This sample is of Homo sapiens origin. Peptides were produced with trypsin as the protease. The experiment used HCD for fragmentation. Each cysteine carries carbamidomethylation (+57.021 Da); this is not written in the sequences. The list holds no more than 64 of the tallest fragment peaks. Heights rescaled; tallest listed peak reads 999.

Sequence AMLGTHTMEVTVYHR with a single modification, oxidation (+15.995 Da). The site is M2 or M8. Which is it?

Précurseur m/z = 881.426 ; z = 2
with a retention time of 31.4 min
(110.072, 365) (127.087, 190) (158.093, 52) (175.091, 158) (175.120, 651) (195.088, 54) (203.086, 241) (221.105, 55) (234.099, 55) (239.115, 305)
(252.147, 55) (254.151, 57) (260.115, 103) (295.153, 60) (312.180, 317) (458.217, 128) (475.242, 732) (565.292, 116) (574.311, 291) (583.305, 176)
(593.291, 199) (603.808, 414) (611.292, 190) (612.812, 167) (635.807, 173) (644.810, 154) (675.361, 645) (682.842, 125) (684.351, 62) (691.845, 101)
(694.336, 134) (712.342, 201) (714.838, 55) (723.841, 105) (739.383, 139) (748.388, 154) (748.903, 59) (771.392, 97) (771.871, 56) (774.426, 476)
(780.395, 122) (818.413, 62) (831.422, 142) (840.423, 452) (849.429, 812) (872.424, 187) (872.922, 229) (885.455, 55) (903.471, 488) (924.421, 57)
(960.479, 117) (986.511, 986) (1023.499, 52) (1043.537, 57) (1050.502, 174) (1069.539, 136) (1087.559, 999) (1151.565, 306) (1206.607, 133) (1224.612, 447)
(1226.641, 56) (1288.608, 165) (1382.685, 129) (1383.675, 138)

Modification site M8, peptide AMLGTHTM(ox)EVTVYHR. Placement on M8 fits b2 at 203.086, b7 at 712.342 and y9 at 1151.565; placement on M2 does not.

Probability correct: 0.99
Peak labels:
ion	m/z
y1	175.120
y2	312.180
y3	475.242
y4	574.311
y5	675.361
y6	774.426
y7	903.471
y8	1050.502
y9	1151.565
y10	1288.608
y10++	644.810
y12++	723.841
y13++	780.395
b2	203.086
b6	611.292
b7	712.342
y1-NH3	158.093
y2-NH3	295.153
y3-NH3	458.217
y7-H2O	885.455
y8-CH4SO	986.511
y9-CH4SO	1087.559
y10-CH4SO	1224.612
y10-CH4SO++	612.812
y10-H2O++	635.807
y12-CH4SO	1382.685
y12-CH4SO++	691.845
y12-H2O++	714.838
y13-CH4SO++	748.388
y13-H2O++	771.392
y13-NH3++	771.871
b6-H2O	593.291
b7-H2O	694.336
b9-CH4SO	924.421
b10-CH4SO	1023.499
a2	175.091
a6	583.305
a7	684.351
precursor-CH4SO++	849.429
precursor-H2O++	872.424
precursor-NH3++	872.922
TH-H2O internal	221.105
TH internal	239.115
Imm-H	110.072